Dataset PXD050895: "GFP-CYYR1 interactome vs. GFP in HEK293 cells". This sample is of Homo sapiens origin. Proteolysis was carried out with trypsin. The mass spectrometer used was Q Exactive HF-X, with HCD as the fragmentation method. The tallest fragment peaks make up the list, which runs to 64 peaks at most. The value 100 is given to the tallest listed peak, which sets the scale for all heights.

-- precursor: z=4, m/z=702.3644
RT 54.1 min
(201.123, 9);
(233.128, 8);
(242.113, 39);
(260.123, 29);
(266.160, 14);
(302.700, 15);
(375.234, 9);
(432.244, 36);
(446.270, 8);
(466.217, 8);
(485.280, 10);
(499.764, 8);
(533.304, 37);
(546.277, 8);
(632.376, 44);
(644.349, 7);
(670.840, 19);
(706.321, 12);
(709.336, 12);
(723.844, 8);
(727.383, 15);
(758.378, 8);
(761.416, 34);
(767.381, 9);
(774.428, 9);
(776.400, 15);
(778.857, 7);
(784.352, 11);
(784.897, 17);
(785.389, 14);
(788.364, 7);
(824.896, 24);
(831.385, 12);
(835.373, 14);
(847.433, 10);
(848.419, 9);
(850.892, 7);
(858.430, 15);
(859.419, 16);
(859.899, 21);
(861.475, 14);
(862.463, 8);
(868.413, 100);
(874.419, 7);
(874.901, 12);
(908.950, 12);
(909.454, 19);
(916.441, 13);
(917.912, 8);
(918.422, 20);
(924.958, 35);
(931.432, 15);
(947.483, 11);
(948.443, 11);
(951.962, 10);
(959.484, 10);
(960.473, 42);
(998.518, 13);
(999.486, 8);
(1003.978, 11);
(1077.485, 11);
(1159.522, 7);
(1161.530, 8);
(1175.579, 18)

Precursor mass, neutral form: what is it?
2805.428 Da; that is (m/z − 1.00728) times 4.

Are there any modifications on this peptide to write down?
No modifications to list.

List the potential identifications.
HKPGIVQETTFDLGGDIHSGTALPTSK (very strong)

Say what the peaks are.
b2 266.160
y4 432.244
y10++ 499.764
b6 632.376
y14++ 670.840
y15++ 727.383
y8 774.428
y16++ 784.897
b16++ 848.419
y17++ 858.430
y9 861.475
y18++ 908.950
y18++ 13C 909.454
y19++ 959.484
y10 998.518

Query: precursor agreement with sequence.
Taking 702.3647 as the calculated m/z, the error equals -0.4 ppm.